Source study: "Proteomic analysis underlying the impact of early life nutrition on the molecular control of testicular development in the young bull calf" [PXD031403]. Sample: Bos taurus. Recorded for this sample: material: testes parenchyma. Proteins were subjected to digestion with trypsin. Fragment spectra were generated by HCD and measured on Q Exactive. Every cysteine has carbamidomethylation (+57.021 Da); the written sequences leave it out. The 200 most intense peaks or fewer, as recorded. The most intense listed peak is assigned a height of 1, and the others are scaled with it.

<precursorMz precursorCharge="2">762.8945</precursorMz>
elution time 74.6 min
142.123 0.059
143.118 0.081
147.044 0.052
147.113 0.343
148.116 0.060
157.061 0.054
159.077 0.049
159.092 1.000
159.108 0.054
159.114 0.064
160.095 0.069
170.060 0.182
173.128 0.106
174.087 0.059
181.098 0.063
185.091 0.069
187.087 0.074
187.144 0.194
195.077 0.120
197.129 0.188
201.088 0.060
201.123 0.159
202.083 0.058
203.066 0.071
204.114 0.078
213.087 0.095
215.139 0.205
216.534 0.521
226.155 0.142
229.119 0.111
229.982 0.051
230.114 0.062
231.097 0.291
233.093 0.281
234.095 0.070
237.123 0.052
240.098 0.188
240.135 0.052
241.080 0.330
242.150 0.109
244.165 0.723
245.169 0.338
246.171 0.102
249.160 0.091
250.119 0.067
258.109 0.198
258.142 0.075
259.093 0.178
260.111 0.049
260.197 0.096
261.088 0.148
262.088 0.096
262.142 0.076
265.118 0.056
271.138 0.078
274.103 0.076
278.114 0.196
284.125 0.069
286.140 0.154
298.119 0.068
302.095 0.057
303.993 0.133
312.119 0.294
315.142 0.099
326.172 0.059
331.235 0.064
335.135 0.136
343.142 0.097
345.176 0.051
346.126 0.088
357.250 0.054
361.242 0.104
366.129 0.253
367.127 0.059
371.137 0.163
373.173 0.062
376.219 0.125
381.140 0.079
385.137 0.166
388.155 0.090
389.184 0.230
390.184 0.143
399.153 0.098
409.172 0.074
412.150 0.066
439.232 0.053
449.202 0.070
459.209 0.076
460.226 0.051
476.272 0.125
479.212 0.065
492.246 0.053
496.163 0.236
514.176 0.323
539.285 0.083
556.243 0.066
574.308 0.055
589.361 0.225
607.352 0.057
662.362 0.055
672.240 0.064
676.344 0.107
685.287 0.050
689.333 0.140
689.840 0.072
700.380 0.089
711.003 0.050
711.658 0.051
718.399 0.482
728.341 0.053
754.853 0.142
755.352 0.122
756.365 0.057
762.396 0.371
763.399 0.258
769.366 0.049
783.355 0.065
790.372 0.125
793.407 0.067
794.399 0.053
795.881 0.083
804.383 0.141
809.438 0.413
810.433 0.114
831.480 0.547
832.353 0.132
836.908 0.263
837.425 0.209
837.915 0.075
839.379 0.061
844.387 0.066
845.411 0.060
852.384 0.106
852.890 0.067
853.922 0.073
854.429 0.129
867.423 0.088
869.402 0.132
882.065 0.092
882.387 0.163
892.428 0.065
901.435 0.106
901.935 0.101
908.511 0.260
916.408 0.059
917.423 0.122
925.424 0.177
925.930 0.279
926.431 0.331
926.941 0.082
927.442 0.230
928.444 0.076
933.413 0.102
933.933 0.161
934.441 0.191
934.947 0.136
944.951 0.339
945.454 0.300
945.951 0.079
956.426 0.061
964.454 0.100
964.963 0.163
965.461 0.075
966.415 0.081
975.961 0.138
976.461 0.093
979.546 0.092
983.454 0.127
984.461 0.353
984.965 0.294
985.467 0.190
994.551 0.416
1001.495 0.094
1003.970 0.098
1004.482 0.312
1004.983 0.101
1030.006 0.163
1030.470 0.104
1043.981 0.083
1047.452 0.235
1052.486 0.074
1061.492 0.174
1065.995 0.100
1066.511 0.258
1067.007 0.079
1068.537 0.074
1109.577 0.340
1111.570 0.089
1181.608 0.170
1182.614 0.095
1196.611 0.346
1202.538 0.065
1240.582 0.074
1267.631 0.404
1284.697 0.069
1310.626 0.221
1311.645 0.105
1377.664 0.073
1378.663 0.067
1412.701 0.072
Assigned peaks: 147.113 -> y1, 260.197 -> y2, 331.235 -> y3, 607.352 -> y5, 809.438 -> y7, 908.511 -> y8, 979.546 -> y9, 1181.608 -> y11, 215.139 -> b2, 459.209 -> b4, 197.129 -> b2-H2O, 326.172 -> b3-H2O, 187.144 -> a2, 148.116 -> y1 isotope, 1182.614 -> y11 isotope
Candidate: ITEDSAVTTFEALK, probability 0.90
PTMs: none
Molecular formula: C67H109N15O25
Theoretical neutral mass: 1523.7719 Da
Bond coverage: 10 of 13
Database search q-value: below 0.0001
Protein match: E3 ubiquitin-protein ligase RNF220 (RNF220, Q08DV5)
Protein positions: 483-496
Taxon: Bos taurus
Neutral mass: 1523.774 Da
Apparently also in the isolation window: EEASDYLELDTIK [z=2] - 259.093 -> b2, 361.242 -> y3, 476.272 -> y4, 718.399 -> y6, 831.480 -> y7, 994.551 -> y8, 1109.577 -> y9, 1196.611 -> y10